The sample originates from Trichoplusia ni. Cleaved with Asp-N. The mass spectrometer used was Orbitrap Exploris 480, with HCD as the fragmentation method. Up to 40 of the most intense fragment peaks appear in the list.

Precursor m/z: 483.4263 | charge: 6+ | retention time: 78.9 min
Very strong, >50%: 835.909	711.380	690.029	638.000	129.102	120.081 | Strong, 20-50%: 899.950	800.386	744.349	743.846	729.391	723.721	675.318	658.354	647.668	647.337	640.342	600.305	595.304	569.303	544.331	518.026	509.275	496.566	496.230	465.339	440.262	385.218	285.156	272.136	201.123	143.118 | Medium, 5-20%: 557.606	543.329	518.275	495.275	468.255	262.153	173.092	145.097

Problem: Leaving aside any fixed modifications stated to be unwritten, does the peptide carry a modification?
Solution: Yes. Present: carbamidomethylation on C16.

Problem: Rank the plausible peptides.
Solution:
1. DRITTAAVGVLKAIHC(+57.02)GDDGDRGRITK, 0.99

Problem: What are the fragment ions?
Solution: y1-H2O 129.102, TA-CO internal 145.097, TA internal 173.092, b2 272.136, b5-H2O^2 285.156, b3 385.218, b4-H2O 468.255, y13^3 496.230, y13^3+i 496.566, y9^2 509.275, y15^3 557.606, b5-H2O 569.303, y11^2 595.304, y16^3 600.305, y17^3 638.000, b6-H2O 640.342, b6 658.354, y12^2 675.318, y19^3 690.029, b7-H2O 711.380, b7 729.391, y13^2 743.846, y13^2+i 744.349, y14^2 800.386, y15^2 835.909, y16^2 899.950

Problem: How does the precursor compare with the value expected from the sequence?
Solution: By calculation the m/z is 483.4264, which means an error of -0.1 ppm.